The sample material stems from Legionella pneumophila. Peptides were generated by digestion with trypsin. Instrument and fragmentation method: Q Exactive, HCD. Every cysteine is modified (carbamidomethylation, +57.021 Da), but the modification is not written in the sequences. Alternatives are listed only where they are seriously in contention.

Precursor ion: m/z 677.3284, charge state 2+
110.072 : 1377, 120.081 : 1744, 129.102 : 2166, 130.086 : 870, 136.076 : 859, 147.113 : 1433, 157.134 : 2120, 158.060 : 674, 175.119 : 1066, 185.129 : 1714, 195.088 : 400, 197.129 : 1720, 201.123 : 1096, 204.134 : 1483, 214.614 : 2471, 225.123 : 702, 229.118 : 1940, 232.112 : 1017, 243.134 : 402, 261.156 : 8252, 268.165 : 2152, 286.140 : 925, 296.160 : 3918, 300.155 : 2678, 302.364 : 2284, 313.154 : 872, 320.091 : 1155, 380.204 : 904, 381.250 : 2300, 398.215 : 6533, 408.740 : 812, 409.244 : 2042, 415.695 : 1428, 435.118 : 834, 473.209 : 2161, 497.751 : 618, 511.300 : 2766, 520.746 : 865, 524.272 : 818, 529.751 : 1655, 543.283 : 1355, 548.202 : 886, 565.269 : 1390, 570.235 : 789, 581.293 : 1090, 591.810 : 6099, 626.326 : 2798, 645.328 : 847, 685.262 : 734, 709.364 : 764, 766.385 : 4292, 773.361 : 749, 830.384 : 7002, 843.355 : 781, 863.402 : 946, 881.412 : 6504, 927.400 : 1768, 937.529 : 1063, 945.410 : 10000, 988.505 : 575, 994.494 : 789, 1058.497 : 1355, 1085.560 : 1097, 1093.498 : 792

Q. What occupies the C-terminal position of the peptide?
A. Lysine, K.

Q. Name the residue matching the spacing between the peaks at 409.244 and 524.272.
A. The distance between the peaks is 115.028, which fits the residue mass of aspartate (D), 115.027.

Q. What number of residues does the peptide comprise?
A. The peptide is 13 residues long.

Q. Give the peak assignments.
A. y1 147.113, y2 204.134, y3 261.156, y4 398.215, y5 511.300, y6 626.326, y7 773.361, y8 830.384, y8(2+) 415.695, y9 945.410, y9(2+) 473.209, y10 1058.497, y10(2+) 529.751, y11(2+) 565.269, b2 225.123, b3 296.160, b4 409.244, b5 524.272, b6 581.293, b8 843.355, b10 1093.498, y1-18 129.102, y1-17 130.086, y4-18 380.204, y7-64 709.364, y8-64 766.385, y9-64 881.412, y9-18 927.400, y10-64 994.494, y10-64(2+) 497.751, y10-18(2+) 520.746, a2 197.129, a3 268.165, a4 381.250, prec-64(2+) 645.328, internal LA-28 157.134, internal LA 185.129, internal HG 195.088, internal LD-28 201.123, internal LD 229.118, internal LDG 286.140, internal ALD 300.155, internal DGM[Oxidation] 320.091, internal DGM[Oxidation]D 435.118, immonium H 110.072

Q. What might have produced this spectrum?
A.
- [Gln->pyro-Glu]-QLALDGM[Oxidation]DIHGGK | 99%

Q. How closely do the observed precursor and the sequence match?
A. Theoretical m/z = 677.3270, thus error = +2.1 ppm.

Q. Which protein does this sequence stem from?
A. Acyl-coenzyme A dehydrogenase (yafH, A0A378K5Q8), residues 465 to 477; it is shared, with other genes numbering 5.

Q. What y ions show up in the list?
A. y1, y2, y3, y4, y5, y6, y7, y8, y9, y10 and y11.

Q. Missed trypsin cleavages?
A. No missed sites.